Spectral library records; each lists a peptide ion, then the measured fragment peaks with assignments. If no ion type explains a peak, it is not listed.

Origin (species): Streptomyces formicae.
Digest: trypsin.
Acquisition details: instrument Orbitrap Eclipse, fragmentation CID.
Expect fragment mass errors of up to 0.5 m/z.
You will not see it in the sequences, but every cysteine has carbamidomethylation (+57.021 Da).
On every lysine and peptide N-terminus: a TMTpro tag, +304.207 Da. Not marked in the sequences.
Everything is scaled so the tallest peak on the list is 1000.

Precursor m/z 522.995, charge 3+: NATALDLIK
445.74 ; intensité 178 b6(2+)
451.30 ; intensité 810 y1
452.31 ; intensité 113 y1 M+1
502.28 ; intensité 739 b7(2+)
558.84 ; intensité 1000 b8(2+)
564.43 ; intensité 362 y2
565.38 ; intensité 57 y2 M+1
662.43 ; intensité 47 b4
677.50 ; intensité 27 y3
758.41 ; intensité 164 b5-NH3
792.59 ; intensité 14 y4
890.49 ; intensité 108 b6
891.37 ; intensité 29 b6 M+1
1003.60 ; intensité 33 b7
1004.56 ; intensité 15 b7 M+1
Estimated confidence: 90%
Competing matches: M[Oxidation]PLVEIIK, 5%

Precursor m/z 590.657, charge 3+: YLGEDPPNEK
396.15 ; intensité 52 y4(2+)
435.74 ; intensité 61 y5-H2O(2+)
444.75 ; intensité 1000 y5(2+)
451.25 ; intensité 99 y1
490.22 ; intensité 104 b6(2+)
502.31 ; intensité 140 y6(2+)
538.76 ; intensité 30 b7(2+)
580.38 ; intensité 64 y2
660.26 ; intensité 134 b9(2+)
694.36 ; intensité 25 y3
767.42 ; intensité 65 b4
768.41 ; intensité 10 b4 M+1
791.42 ; intensité 58 y4
864.40 ; intensité 24 b5-H2O
882.46 ; intensité 561 b5
883.44 ; intensité 147 b5 M+1
979.40 ; intensité 23 b6
Estimated confidence: 99%

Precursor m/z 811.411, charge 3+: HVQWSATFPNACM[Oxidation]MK
428.13 ; intensité 84 b4(2+)
451.29 ; intensité 177 y1
507.23 ; intensité 75 b6(2+)
541.36 ; intensité 72 b2
548.78 ; intensité 917 b7-H2O(2+)
557.84 ; intensité 137 b7(2+)
582.31 ; intensité 94 y2
586.30 ; intensité 786 y7(2+)
622.26 ; intensité 627 b8-H2O(2+)
631.52 ; intensité 128 b8(2+)
659.76 ; intensité 183 y8(2+)
669.33 ; intensité 83 b3
710.31 ; intensité 54 y9(2+)
729.44 ; intensité 186 y3
736.80 ; intensité 96 b10(2+) or y10-H2O(2+)
772.43 ; intensité 206 b11(2+)
789.48 ; intensité 53 y11(2+)
852.32 ; intensité 60 b12(2+)
889.31 ; intensité 214 y4
925.93 ; intensité 113 b13(2+)
960.50 ; intensité 139 y5
991.49 ; intensité 197 b14(2+)
1013.50 ; intensité 121 b6
1114.58 ; intensité 128 b7
1171.55 ; intensité 1000 y7
1172.52 ; intensité 295 y7 M+1
1243.65 ; intensité 165 b8-H2O
1261.65 ; intensité 377 b8
1262.61 ; intensité 195 b8 M+1
Estimated confidence: 95%

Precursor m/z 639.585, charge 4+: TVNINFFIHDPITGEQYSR
262.14 ; intensité 120 y2
420.70 ; intensité 625 y7(2+)
425.20 ; intensité 449 y3
505.36 ; intensité 100 b2
553.29 ; intensité 482 y4
554.20 ; intensité 103 y4 M+1
619.26 ; intensité 429 b3
682.31 ; intensité 242 y5
683.24 ; intensité 94 y5 M+1
739.37 ; intensité 542 y6
740.36 ; intensité 217 y6 M+1
753.48 ; intensité 374 b10(2+)
781.85 ; intensité 253 y13(2+)
801.91 ; intensité 362 b11(2+)
840.42 ; intensité 863 y7
841.40 ; intensité 318 y7 M+1
855.40 ; intensité 257 y14(2+)
858.51 ; intensité 1000 b12(2+)
909.04 ; intensité 358 b13(2+)
912.44 ; intensité 299 y15(2+)
937.50 ; intensité 90 b14(2+)
Estimated confidence: 99%